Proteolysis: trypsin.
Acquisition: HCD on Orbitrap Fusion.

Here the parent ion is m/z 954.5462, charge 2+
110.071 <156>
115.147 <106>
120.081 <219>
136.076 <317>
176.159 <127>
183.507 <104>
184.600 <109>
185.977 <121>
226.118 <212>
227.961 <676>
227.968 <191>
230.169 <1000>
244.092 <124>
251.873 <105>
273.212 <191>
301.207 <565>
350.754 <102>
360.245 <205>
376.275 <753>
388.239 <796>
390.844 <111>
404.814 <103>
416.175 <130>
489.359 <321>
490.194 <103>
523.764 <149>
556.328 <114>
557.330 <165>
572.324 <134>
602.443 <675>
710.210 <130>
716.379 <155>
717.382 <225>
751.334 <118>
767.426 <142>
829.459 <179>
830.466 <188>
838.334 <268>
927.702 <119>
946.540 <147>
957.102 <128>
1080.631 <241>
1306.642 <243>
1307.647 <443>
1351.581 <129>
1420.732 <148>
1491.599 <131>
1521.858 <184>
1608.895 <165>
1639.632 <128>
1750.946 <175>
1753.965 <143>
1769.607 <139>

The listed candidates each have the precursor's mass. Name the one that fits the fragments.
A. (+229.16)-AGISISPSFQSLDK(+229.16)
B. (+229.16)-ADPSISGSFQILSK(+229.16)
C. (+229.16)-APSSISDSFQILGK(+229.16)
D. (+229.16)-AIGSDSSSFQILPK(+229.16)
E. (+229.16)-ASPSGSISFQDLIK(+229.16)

(+229.16)-ASPSGSISFQDLIK(+229.16), choice E. Ion matches (b and y): 2 for A, 2 for B, 3 for C, 2 for D and 9 for E.

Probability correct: 0.99
Peak assignments:
376.275	y(1)
489.359	y(2)
602.443	y(3)
301.207	b(1)
388.239	b(2)
572.324	b(4)
716.379	b(6)
829.459	b(7)
1306.642	b(11)
273.212	a(1)
360.245	a(2)
120.081	F immonium
230.169	tag ion
830.466	b(7) isotope